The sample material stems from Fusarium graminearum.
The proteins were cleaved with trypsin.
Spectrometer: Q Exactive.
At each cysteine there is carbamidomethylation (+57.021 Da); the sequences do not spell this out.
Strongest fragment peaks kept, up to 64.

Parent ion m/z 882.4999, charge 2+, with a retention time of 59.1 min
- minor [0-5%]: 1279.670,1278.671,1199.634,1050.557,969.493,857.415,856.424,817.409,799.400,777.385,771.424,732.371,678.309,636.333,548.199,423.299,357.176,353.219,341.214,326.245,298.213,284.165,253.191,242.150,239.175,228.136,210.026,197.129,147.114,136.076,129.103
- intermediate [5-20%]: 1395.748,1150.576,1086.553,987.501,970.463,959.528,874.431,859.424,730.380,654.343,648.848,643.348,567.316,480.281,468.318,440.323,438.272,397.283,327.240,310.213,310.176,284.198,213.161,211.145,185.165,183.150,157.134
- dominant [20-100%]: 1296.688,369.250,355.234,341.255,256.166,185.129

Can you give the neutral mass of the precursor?
That works out to 1762.985 Da: (m/z − 1.00728) × 2.

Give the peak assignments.
129.10 = y1-H2O, 136.08 = imm(Y), 147.11 = y1, 157.13 = a2, 183.15 = internal PL-CO, 185.13 = b2, 185.17 = internal LV-CO, 197.13 = internal VP, 211.15 = internal PL, 213.16 = internal LV, 228.14 = internal VQ, 256.17 = b3, 284.20 = internal ALV, 310.18 = y2, 310.21 = internal LVP, 341.26 = a4, 355.23 = internal AALV, 357.18 = internal VQE, 369.25 = b4, 423.30 = internal LVPL, 438.27 = internal PLVQ, 440.32 = a5, 468.32 = b5, 480.28 = y4, 567.32 = internal PLVQE, 643.35 = y5, 648.85 = y11++, 654.34 = internal PLVQES, 730.38 = y6, 859.42 = y7, 970.46 = y8-NH3, 1086.55 = y9, 1199.63 = y10, 1278.67 = y11-H2O, 1279.67 = y11-NH3, 1296.69 = y11, 1395.75 = y12

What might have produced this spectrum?
IAALVPLVQESYGIYK
Posterior probability: 99%

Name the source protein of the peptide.
Cytoskeleton assembly control protein Sla2 (FUG_LOCUS251699, A0A2H3H7M2, Gibberella zeae), residues 195 to 210.

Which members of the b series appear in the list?
b2, b3, b4 and b5.